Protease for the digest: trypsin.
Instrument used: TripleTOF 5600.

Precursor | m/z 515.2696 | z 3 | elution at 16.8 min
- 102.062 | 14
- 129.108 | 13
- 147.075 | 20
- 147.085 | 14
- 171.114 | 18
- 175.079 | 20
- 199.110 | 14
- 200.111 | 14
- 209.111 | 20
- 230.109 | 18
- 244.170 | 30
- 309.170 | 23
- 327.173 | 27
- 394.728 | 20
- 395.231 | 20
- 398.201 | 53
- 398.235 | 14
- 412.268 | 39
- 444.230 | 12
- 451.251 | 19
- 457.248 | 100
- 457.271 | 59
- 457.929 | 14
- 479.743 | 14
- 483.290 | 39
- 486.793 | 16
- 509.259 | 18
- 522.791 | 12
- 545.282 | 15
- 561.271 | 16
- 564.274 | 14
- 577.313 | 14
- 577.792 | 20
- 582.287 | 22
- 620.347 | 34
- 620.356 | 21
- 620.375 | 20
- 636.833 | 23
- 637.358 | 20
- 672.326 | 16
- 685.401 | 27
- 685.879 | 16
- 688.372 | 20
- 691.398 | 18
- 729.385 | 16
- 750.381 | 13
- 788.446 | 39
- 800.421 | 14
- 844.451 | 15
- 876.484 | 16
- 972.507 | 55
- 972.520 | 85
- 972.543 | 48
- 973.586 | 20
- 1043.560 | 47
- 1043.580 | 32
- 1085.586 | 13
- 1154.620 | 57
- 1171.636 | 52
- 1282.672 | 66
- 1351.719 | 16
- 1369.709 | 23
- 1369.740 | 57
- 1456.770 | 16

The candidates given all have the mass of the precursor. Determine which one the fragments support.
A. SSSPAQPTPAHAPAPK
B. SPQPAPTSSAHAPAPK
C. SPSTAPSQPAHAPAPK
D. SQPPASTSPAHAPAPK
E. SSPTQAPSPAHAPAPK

Answer: E
Tally of matched b and y ions: 10 for A, 6 for B, 10 for C, 8 for D and 13 for E.

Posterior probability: 0.99
Interpreted peaks: 244.17 y2; 412.27 y4; 483.29 y5; 620.35 y6; 691.40 y7; 788.45 y8; 394.73 y8²⁺; 972.52 y10; 1043.56 y11; 1171.64 y12; 636.83 y13²⁺; 1369.71 y14; 457.25 y14³⁺; 1456.77 y15; 175.08 b2; 395.23 y4-NH3; 1154.62 y12-NH3; 577.31 y12-H2O²⁺; 577.79 y12-NH3²⁺; 1351.72 y14-H2O; 1282.67 b14-H2O; 147.08 a2; 509.26 prec-H2O³⁺; 327.17 PTQ internal; 398.20 PTQA internal; 545.28 PAHAPA internal; 582.29 PTQAPS internal